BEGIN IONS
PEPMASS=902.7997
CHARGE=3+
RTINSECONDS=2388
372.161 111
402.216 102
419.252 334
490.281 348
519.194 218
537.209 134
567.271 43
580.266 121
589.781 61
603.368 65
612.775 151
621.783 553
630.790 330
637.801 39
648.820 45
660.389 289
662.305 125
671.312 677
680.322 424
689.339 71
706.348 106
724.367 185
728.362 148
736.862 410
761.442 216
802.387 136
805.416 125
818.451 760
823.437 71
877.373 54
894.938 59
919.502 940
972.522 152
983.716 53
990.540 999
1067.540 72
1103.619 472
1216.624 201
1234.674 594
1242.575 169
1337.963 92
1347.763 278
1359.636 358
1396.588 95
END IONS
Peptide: EM[Oxidation]LM[Oxidation]PKDPNATVIMLATGTGIAPFR (0.99)
Modified residues: oxidation on M2 and oxidation on M4
Molecular formula: C118H196N30O36S3
Monoisotopic mass: 2705.3591 Da
Backbone bonds with an ion: 15 of 24
Measured neutral mass: 2705.377 Da
Assigned peaks:
b(3)-18: 372.161
y(3)-17: 402.216
y(3): 419.252
y(4): 490.281
b(4)-18: 519.194
b(4): 537.209
b(10)^2+: 580.266
y(5): 603.368
b(11)-18^2+: 621.783
b(11)^2+: 630.790
y(6): 660.389
b(12)-18^2+: 671.312
b(12)^2+: 680.322
b(13)-17^2+: 728.362
b(13)^2+: 736.862
y(7): 761.442
b(14)^2+: 802.387
y(8): 818.451
b(7): 877.373
y(9): 919.502
y(10)-18: 972.522
y(10): 990.540
y(11): 1103.619
y(12): 1234.674
b(11)-18: 1242.575
y(13): 1347.763
b(12): 1359.636

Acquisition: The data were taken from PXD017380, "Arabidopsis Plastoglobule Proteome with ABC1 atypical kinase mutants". The sample derives from Arabidopsis thaliana. Experimental condition: strain: Col-0; time: 2.5 weeks growth; medium: soil, 16 hour photoperiod. Cleavage enzyme: trypsin. Instrument: Q Exactive.